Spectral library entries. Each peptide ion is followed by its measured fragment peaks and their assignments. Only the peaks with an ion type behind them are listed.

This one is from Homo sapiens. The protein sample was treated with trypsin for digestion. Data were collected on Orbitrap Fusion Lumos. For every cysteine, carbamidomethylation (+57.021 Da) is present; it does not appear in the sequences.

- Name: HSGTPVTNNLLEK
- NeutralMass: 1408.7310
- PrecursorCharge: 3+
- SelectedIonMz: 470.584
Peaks
1. 383.168  100 b4
2. 129.103  44 y1-H2O
3. 365.158  42 b4-H2O
4. 831.457  41 y7
5. 110.072  25 imm H
6. 147.113  18 y1
7. 730.415  16 y6
8. 389.243  14 y3
9. 240.614  13 b5^2
10. 579.290  12 b6
11. 330.143  11 int TNN
12. 225.098  10 b2
13. 342.177  10 int NNL
14. 258.145  10 y2-H2O
15. 443.227  9 int TNNL
16. 216.097  9 int TN
17. 502.326  8 y4
18. 276.155  8 y2
19. 616.369  8 y5
20. 231.609  7 b5-H2O^2
21. 130.086  6 y1-NH3
22. 445.707  5 b9-H2O^2
23. 102.055  4 imm E
24. 228.133  4 int NL
$$$$
Conf.: 99%

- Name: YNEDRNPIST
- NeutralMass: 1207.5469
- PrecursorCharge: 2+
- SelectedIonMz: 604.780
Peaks
1. 792.328  100 b6
2. 189.087  60 y2-H2O
3. 136.076  55 imm Y
4. 1002.466  40 b8
5. 207.098  33 y2
6. 302.172  29 y3-H2O
7. 974.474  25 a8
8. 396.668  22 b6^2
9. 931.455  22 y8
10. 436.679  21 b7-NH3^2
11. 278.114  20 b2
12. 775.302  17 b6-NH3
13. 445.197  16 b7^2
14. 120.066  13 y1
15. 1045.484  12 y9
16. 913.434  12 y8-H2O
$$$$
Conf.: 99%